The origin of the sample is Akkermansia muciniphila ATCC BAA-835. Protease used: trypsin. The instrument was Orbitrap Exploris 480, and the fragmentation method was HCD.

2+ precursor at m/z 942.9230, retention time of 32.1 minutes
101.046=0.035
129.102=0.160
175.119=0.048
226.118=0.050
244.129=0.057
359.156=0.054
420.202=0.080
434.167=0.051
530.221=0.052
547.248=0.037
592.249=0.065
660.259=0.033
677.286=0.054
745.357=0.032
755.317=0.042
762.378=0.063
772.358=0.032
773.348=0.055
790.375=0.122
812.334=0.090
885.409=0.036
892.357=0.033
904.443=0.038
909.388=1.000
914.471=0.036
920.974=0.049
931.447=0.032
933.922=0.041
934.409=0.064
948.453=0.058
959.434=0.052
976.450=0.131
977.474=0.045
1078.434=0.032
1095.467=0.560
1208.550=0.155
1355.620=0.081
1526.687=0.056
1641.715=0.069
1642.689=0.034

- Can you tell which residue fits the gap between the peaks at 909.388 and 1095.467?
  Difference 186.079, in line with tryptophan (W) (residue mass 186.079).

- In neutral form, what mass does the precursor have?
  Multiplying (m/z − 1.00728) by 2 gives a neutral mass of 1883.831 Da.

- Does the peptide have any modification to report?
  None.

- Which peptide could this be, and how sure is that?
  DKDGNFIWPGYGDNMR, 0.99

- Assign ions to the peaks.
  909.388 → y8
1095.467 → y9
1208.550 → y10
976.450 → b8
790.375 → b7
812.334 → y7
1355.620 → y11
420.202 → y3
1641.715 → y14
592.249 → y5
934.409 → p-NH3++
762.378 → a7
948.453 → a8
244.129 → b2
1526.687 → y13
773.348 → b7-NH3
677.286 → b6
359.156 → b3
959.434 → b8-NH3
530.221 → b5
434.167 → DGNF internal
226.118 → b2-H2O
175.119 → y1
755.317 → y6
933.922 → p-H2O++
885.409 → y15++
660.259 → b6-NH3
892.357 → y8-NH3
1078.434 → y9-NH3
772.358 → b7-H2O

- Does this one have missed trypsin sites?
  Yes, 1; the enzyme did not cut after K2.

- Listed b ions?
  b2, b3, b5, b6, b7 and b8.

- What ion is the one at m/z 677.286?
  The ion observed at m/z 677.286 is b6. It represents the first 6 residues (DKDGNF), charge 1+.